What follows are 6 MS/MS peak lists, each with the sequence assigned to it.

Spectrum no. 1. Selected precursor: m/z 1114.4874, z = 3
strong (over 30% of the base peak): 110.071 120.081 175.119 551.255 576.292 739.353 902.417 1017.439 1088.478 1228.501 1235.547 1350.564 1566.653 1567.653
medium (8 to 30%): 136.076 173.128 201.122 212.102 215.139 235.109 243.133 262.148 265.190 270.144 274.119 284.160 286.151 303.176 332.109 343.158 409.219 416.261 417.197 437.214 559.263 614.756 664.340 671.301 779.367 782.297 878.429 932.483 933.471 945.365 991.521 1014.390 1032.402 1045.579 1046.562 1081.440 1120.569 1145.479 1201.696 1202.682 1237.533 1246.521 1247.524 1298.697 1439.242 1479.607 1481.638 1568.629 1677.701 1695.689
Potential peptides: {"FSGSGSGSDYSLTISSLESEDFADYYC[+57.0215]LQR": "99%"}
Mass error: +1.5 ppm
Share of listed intensity explained: 66%
Peak assignments:
mz,ion
175.119,y1
303.176,y2
416.261,y3
576.292,y4
739.353,y5
902.417,y6
1017.439,y7
1088.478,y8
1235.547,y9
1350.564,y10
1479.607,y11
1566.653,y12
1695.689,y13
235.109,b2
782.297,b9
945.365,b10
1032.402,b11
1145.479,b12
1246.521,b13
286.151,y2-NH3
559.263,y4-NH3
1677.701,y13-H2O
274.119,b3-H2O
1014.390,b11-H2O
1228.501,b13-H2O
173.128,int. SL-CO
201.122,int. SL
215.139,int. LT
243.133,int. LE
332.109,int. SED
417.197,int. SSLE
120.081,imm(F)
136.076,imm(Y)
1247.524,b13 isotope
1567.653,y12 isotope

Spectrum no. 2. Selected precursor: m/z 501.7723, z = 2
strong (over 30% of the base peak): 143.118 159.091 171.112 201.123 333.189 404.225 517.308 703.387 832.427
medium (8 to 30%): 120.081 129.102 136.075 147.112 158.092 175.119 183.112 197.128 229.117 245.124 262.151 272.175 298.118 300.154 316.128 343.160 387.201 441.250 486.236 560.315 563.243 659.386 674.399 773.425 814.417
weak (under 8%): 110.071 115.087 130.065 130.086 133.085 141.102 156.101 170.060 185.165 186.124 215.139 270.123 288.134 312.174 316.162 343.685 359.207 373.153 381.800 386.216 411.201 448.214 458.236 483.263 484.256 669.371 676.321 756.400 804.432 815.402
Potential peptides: {"GLEWIAASR": "99%"}
Mass error: +0.6 ppm
Share of listed intensity explained: 61%
Peak assignments:
mz,ion
175.119,y1
262.151,y2
333.189,y3
404.225,y4
517.308,y5
703.387,y6
832.427,y7
171.112,b2
300.154,b3
486.236,b4
158.092,y1-NH3
245.124,y2-NH3
316.162,y3-NH3
386.216,y4-H2O
387.201,y4-NH3
343.685,y6-NH3^2+
814.417,y7-H2O
815.402,y7-NH3
143.118,a2
458.236,a4
288.134,int. EW-CO
298.118,int. EW-H2O
316.128,int. EW
159.091,imm(W)

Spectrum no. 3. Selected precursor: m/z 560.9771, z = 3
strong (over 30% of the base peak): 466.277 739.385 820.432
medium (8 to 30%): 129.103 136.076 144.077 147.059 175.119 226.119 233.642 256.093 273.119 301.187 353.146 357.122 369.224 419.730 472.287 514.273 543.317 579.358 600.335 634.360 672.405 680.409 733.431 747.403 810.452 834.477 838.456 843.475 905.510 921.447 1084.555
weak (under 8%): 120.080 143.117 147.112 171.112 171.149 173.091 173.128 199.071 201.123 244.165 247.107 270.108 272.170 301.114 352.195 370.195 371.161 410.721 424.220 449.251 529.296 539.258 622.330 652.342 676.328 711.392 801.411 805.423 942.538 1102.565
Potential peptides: {"GRAQTPQVYTIPPPR": "99%"}
Mass error: -0.8 ppm
Share of listed intensity explained: 44%
Peak assignments:
mz,ion
175.119,y1
272.170,y2
369.224,y3
466.277,y4
233.642,y4^2+
579.358,y5
680.409,y6
843.475,y7
942.538,y8
514.273,b5
739.385,b7
370.195,b7^2+
838.456,b8
419.730,b8^2+
1102.565,b10
352.195,y3-NH3
449.251,y4-NH3
410.721,b8-H2O^2+
1084.555,b10-H2O
711.392,a7
226.119,int. PQ
136.076,imm(Y)

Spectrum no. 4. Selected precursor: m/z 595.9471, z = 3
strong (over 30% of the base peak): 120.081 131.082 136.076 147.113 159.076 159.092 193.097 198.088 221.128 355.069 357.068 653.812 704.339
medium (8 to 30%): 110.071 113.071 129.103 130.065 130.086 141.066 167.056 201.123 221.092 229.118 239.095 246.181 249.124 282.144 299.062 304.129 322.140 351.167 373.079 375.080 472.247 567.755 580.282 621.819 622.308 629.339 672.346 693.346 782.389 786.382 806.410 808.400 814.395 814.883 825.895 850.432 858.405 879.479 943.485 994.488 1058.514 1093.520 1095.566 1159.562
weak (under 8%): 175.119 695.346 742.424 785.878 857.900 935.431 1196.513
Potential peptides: {"ASGYTFTDHIM[+15.9949]NWVK": "98%"}
Mass error: +0.1 ppm
Share of listed intensity explained: 69%
Peak assignments:
mz,ion
147.113,y1
246.181,y2
693.346,y5
806.410,y6
943.485,y7
472.247,y7^2+
1058.514,y8
1159.562,y9
580.282,y9^2+
653.812,y10^2+
704.339,y11^2+
785.878,y12^2+
814.395,y13^2+
857.900,y14^2+
159.076,b2
129.103,y1-H2O
130.086,y1-NH3
629.339,y5-CH4SO
742.424,y6-CH4SO
1095.566,y9-CH4SO
621.819,y10-CH4SO^2+
672.346,y11-CH4SO^2+
695.346,y11-H2O^2+
782.389,y13-CH4SO^2+
141.066,b2-H2O
198.088,b3-H2O
131.082,a2
193.097,int. GY-CO
221.092,int. GY
221.128,int. TF-CO
249.124,int. TF
304.129,int. GYT-H2O
322.140,int. GYT
110.071,imm(H)
120.081,imm(F)
136.076,imm(Y)
159.092,imm(W)
858.405,y14^2+ isotope

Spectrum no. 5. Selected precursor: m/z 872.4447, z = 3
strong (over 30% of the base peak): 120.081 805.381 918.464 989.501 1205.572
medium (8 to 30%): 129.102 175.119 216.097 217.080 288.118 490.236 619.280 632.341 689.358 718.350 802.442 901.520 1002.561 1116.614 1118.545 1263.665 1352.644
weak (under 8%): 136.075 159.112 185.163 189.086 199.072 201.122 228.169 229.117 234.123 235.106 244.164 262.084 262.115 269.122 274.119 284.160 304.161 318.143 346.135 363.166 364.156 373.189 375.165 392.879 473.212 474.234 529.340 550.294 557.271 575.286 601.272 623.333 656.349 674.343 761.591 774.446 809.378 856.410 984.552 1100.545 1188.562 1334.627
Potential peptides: {"KVSLTC[+57.0215]LVTNFFSEAISVEWER": "99%"}
Mass error: +0.8 ppm
Share of listed intensity explained: 88%
Peak assignments:
mz,ion
175.119,y1
304.161,y2
490.236,y3
619.280,y4
718.350,y5
805.381,y6
918.464,y7
989.501,y8
1118.545,y9
1205.572,y10
1352.644,y11
228.169,b2
689.358,b6
802.442,b7
901.520,b8
1002.561,b9
1116.614,b10
1263.665,b11
632.341,b11^2+
473.212,y3-NH3
601.272,y4-H2O
1100.545,y9-H2O
1188.562,y10-NH3
1334.627,y11-H2O
984.552,b9-H2O
550.294,b10-NH3^2+
623.333,b11-H2O^2+
774.446,a7
189.086,int. SE-CO
199.072,int. SE-H2O
201.122,int. SL
216.097,int. TN
217.080,int. SE
229.117,int. VE
235.106,int. FS
262.084,int. TC[+57.0215]
274.119,int. C[+57.0215]L
288.118,int. SEA
363.166,int. TNF
373.189,int. C[+57.0215]LV
375.165,int. LTC[+57.0215]
474.234,int. TC[+57.0215]LV
120.081,imm(F)

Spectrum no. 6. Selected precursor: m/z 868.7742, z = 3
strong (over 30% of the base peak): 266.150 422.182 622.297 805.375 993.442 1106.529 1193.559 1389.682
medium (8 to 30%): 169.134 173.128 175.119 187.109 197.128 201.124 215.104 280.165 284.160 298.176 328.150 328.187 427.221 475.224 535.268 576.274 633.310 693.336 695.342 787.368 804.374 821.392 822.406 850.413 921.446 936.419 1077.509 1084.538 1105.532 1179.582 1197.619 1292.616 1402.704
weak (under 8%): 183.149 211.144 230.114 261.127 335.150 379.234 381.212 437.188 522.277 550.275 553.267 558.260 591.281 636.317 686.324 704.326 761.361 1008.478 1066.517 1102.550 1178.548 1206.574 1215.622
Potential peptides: {"DVLM[+15.9949]TQTPLSLPVSLGDQASISC[+57.0215]R": "99%"}
Mass error: +2.8 ppm
Share of listed intensity explained: 79%
Peak assignments:
mz,ion
175.119,y1
335.150,y2
422.182,y3
535.268,y4
622.297,y5
693.336,y6
821.392,y7
936.419,y8
993.442,y9
1106.529,y10
1193.559,y11
1292.616,y12
1389.682,y13
695.342,y13^2+
215.104,b2
328.187,b3
475.224,b4
576.274,b5
704.326,b6
805.375,b7
1102.550,b10
1215.622,b11
804.374,y7-NH3
558.260,b5-H2O
686.324,b6-H2O
787.368,b7-H2O
1084.538,b10-H2O
1197.619,b11-H2O
187.109,a2
169.134,int. PV-CO
173.128,int. LS-CO
183.149,int. PL-CO
197.128,int. PV
201.124,int. LS
211.144,int. PL
230.114,int. TQ
261.127,int. LM[+15.9949]
266.150,int. PVS-H2O
280.165,int. PLS-H2O
284.160,int. PVS
298.176,int. PLS

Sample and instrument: Protein cleavage by trypsin. Fragmentation was carried out by HCD, with Orbitrap Fusion Lumos as the instrument.